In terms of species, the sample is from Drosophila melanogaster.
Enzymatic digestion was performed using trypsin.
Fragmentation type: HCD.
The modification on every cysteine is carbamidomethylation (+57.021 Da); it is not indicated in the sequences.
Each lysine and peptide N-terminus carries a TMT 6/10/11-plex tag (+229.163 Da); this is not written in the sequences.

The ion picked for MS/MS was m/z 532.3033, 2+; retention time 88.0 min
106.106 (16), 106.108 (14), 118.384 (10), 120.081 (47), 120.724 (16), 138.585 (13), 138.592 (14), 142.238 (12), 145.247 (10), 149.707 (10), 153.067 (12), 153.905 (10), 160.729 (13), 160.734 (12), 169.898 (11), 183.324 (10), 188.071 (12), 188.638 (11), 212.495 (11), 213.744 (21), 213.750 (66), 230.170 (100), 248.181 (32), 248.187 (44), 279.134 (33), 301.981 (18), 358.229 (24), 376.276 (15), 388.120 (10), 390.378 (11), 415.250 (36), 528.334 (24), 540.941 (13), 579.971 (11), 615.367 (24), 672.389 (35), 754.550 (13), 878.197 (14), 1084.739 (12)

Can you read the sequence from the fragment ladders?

Precursor: m/z 532.3033; charge: 2+; neutral mass: 1062.592 Da.

b ladder from the N-terminus, baseline proton = 1.007:
b1 358.229: +357.222 = Q with the terminal +229.16
b2 415.250: +57.021 = G
b3 528.334: +113.084 = L/I
b4 615.367: +87.033 = S
b5 672.389: +57.022 = G
Subtract the last b ion from the whole peptide (MH+, less water): 373.20 = residues left unassigned

These singly charged ions give only part of the sequence: QGLSG<373.20>. L is written for L/I.

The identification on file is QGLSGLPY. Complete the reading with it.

Gap 373.20 -> LPY (373.200)
Peptide mass: 1062.591 Da (calculated).

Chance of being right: 99%
Assignments: {"intact tag": 230.170, "y2+": 279.134, "b1+": 358.229, "b2+": 415.250, "b3+": 528.334, "b4+": 615.367, "b5+": 672.389}